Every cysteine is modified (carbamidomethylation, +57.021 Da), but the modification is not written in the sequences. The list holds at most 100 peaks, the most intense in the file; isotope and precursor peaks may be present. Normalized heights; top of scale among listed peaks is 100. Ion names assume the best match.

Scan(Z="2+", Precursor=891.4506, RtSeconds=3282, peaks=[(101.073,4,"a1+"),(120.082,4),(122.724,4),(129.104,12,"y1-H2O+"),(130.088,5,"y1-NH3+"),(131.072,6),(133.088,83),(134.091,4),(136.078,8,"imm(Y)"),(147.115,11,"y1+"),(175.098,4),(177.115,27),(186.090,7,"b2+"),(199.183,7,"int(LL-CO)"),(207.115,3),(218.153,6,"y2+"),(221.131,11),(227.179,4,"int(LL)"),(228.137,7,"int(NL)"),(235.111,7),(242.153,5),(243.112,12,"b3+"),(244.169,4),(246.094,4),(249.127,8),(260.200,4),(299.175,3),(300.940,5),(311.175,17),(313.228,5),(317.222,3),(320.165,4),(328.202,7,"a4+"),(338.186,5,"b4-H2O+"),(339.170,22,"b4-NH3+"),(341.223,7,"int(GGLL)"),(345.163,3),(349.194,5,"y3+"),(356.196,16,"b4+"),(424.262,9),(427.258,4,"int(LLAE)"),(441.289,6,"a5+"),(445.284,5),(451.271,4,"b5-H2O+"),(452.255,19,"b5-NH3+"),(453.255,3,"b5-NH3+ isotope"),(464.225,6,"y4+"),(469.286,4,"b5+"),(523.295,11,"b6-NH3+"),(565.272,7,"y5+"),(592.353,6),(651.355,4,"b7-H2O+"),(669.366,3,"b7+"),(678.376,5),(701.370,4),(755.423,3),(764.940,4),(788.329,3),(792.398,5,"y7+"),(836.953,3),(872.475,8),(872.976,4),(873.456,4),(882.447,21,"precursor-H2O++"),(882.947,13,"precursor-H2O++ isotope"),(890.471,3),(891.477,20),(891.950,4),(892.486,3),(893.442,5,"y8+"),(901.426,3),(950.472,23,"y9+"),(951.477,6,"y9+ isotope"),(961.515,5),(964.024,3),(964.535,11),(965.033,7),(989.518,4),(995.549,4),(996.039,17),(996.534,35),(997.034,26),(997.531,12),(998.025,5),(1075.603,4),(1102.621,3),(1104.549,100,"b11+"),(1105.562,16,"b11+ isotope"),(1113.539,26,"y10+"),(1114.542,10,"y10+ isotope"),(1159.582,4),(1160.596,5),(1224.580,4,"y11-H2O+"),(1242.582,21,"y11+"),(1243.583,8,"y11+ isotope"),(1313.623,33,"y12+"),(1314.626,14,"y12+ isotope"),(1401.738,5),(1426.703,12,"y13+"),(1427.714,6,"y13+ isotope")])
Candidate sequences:
- QGGLLAEYGTNLTDMAK (99%)
Mods: none
Monoisotopic mass: 1780.8665 Da
Explained intensity: 54%
Bond coverage: 15 of 16
Protein's organism: Carnobacterium maltaromaticum
Measured neutral mass: 1780.887 Da

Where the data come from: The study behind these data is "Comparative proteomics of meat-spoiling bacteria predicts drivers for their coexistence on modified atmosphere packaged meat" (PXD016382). Experimental condition: material: bacterial cells; medium: meat simulation medium; time: exponential growth phase. Digestion protease: trypsin. Instrument = Q Exactive HF-X; fragmentation = HCD.